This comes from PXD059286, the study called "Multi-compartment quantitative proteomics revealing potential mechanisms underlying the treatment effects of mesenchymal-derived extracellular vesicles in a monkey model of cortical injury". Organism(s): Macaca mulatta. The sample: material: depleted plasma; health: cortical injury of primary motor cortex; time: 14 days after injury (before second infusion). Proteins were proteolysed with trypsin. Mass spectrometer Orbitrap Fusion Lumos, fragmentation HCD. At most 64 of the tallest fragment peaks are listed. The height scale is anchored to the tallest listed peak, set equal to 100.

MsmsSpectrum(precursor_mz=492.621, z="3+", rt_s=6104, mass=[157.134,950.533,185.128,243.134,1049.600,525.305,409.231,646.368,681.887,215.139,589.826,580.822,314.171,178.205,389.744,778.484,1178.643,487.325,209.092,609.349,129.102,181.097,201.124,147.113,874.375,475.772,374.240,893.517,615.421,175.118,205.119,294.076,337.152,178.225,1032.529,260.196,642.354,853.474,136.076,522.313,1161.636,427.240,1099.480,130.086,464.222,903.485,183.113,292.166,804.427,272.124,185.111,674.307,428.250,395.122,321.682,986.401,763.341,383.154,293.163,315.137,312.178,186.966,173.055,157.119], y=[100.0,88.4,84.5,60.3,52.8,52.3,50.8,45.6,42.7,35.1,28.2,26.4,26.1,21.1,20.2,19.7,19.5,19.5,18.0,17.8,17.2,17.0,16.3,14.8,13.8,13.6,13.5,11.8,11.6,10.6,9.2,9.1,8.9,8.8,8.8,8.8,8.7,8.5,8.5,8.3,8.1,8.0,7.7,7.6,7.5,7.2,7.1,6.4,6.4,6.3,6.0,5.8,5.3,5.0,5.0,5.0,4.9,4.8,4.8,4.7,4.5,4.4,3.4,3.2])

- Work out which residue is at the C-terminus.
  Residue: lysine (K).

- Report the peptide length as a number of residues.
  The peptide is 13 residues long.

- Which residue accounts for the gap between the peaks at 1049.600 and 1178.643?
  Difference 129.043, in line with glutamate (E) (residue mass 129.043).

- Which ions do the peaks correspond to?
  129.102 y1-H2O+
130.086 y1-NH3+
136.076 imm Y
147.113 y1+
157.134 a2+
173.055 internal-GD
185.128 b2+
215.139 internal-LE-CO
243.134 internal-LE
260.196 y2+
272.124 internal-VGD
292.166 internal-YK
314.171 internal-ALE
374.240 y3+
389.744 y6++
475.772 y8++
487.325 y4+
525.305 y9++
580.822 y10-H2O++
589.826 y10++
615.421 y5+
646.368 y11++
681.887 y12++
778.484 y6+
893.517 y7+
950.533 y8+
1049.600 y9+
1178.643 y10+

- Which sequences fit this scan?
  IALEVGDYKINLK, 99%
Likely co-fragmented peptide: EPQDSYHFLPFSLPHR [z=4] - y1+ 175.118, y2+ 312.178, y3+ 409.231, y4+ 522.313, y5+ 609.349, y7+ 853.474